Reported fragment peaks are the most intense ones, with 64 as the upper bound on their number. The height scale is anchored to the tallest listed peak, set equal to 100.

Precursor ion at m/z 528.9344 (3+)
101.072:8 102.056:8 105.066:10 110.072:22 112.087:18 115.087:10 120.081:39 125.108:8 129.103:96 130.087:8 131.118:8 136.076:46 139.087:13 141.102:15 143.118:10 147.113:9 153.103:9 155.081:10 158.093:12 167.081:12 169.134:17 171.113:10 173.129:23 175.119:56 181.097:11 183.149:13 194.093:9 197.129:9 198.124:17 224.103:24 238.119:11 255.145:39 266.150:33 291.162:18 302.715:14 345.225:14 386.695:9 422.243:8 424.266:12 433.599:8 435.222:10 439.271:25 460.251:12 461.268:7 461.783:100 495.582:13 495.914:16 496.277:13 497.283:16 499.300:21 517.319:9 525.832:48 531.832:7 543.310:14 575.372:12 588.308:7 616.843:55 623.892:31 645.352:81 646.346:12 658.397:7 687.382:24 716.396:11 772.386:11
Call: S[+79.9663]KGFIERPSVTQR
Posterior probability: 99%
Modifications: phosphorylation on S1
Molecular formula: C65H110N21O23P
Error: -0.5 ppm
Matched intensity: 30%
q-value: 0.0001
Protein: non-specific serine/threonine protein kinase (stk-51, V5IMR4)
Location: 260-272
Taxon: Neurospora crassa
Stretches of unproven order: S1-K2, I5-E6, P8-Q12
Peak labels:
101.072 8 immonium Q
102.056 8 immonium E
105.066 10 ?
110.072 22 ?
112.087 18 immonium R-NH3
115.087 10 ?
120.081 39 immonium F
125.108 8 ?
129.103 96 ?
130.087 8 ?
131.118 8 ?
136.076 46 ?
139.087 13 ?
141.102 15 ?
143.118 10 ?
147.113 9 ?
153.103 9 ?
155.081 10 ?
158.093 12 y1-NH3
167.081 12 ?
169.134 17 ?
171.113 10 ?
173.129 23 ?
175.119 56 y1
181.097 11 ?
183.149 13 ?
194.093 9 ?
197.129 9 ?
198.124 17 b2-H3PO4
224.103 24 ?
238.119 11 ?
255.145 39 b3-H3PO4
266.150 33 ?
291.162 18 ?
302.715 14 ?
345.225 14 ?
386.695 9 ?
422.243 8 y7 2+
424.266 12 ?
433.599 8 ?
435.222 10 ?
439.271 25 ?
460.251 12 ?
461.268 7 ?
461.783 100 ?
495.582 13 ?
495.914 16 ?
496.277 13 parent-H3PO4 3+
497.283 16 ?
499.300 21 ?
517.319 9 ?
525.832 48 ?
531.832 7 ?
543.310 14 y9 2+
575.372 12 ?
588.308 7 ?
616.843 55 y10 2+
623.892 31 ?
645.352 81 y11 2+
646.346 12 ?
658.397 7 ?
687.382 24 y6
716.396 11 ?
772.386 11 ?

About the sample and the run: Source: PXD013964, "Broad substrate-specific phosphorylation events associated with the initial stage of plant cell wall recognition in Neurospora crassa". This sample is of Neurospora crassa origin. Sample conditions: strain: FGSC 2489; genotype: wild type; medium: Vogel's salts, pre-grown on 2% sucrose; treatment: glucomannodextrins; dose: 2 mM; time: 2 minute; extract: IMAC phosphopeptide enrichment. Digestion of the proteins employed trypsin. Acquisition instrument: Q Exactive.